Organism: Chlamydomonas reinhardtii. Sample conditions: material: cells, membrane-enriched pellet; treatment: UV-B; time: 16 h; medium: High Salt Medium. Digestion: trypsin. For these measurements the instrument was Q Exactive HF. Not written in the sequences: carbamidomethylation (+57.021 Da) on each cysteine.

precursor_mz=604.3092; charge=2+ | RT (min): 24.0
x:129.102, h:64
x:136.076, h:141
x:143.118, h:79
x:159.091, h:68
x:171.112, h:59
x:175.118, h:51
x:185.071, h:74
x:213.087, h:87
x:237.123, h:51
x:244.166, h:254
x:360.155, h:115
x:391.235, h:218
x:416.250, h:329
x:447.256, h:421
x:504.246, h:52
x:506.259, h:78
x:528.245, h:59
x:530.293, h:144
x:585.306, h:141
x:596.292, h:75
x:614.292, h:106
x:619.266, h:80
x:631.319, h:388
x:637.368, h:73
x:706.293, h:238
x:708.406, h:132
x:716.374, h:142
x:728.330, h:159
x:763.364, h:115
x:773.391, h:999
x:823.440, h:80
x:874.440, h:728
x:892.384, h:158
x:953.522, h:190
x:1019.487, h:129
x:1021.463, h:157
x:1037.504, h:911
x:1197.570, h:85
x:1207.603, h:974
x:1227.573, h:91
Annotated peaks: 129.102 -> y1-H2O; 136.076 -> imm Y; 143.118 -> a2; 159.091 -> imm W; 171.112 -> b2; 416.250 -> y4; 530.293 -> y5; 716.374 -> y6; 773.391 -> y7; 874.440 -> y8; 1019.487 -> y9-H2O; 1037.504 -> y9; 1207.603 -> precursor
Ranking:
1. AVYTGWNPATK	very strong
Calculated monoisotopic mass: 1206.6033 Da | Bond coverage: 6 of 10 | From protein: Hydroxyproline-rich cell wall protein (CHLRE_16g693500v5, A0A2K3CSG2) | Measured neutral mass: 1206.604 Da | Residues the ladder does not order: A1-V2, P8-K11